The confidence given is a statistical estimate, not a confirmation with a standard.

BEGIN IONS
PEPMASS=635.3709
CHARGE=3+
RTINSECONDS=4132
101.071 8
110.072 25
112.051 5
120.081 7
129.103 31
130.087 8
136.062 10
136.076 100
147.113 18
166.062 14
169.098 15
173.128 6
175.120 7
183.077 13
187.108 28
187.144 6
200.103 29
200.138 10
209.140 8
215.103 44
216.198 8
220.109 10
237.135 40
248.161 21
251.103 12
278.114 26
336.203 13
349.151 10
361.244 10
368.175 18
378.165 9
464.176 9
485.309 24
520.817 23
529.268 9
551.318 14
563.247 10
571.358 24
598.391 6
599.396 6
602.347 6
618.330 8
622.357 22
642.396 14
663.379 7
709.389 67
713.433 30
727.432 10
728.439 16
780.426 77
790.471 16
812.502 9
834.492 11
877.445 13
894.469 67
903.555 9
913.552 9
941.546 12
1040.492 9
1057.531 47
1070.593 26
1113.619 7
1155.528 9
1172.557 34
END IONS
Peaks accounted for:
ion	m/z
y1 +R	175.120
y5	571.358
y6 +A	642.396
y7 +A	713.433
y8 +V	812.502
y9 +T	913.552
y11 +AE	1113.619
y16^2	834.492
y17^3 +H	602.347
b2 +VH	237.135
b3 +V	336.203
b6 +VDL	663.379
a2	209.140
H immonium	110.072
Likeliest peptide: VHVVDLKAETVAAPVTVR
Posterior probability: 99%
Alternative assignments: none in contention
Modifications: none; Formula: C85H146N24O25; Monoisotopic mass: 1903.0891 Da; Mass error: +0.9 ppm; Explained intensity: 17%; Cleavages seen: 11 of 17; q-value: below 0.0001; Observed mass: 1903.091 Da; Order not shown by the fragments: V4-L6, A8-E9, P14-V17

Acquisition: The sample is from Mus musculus. Conditions of this sample: genotype: wild type; health: healthy. Cleaved with trypsin. Mass spectrometer: Q Exactive HF-X. Fragmentation method: HCD.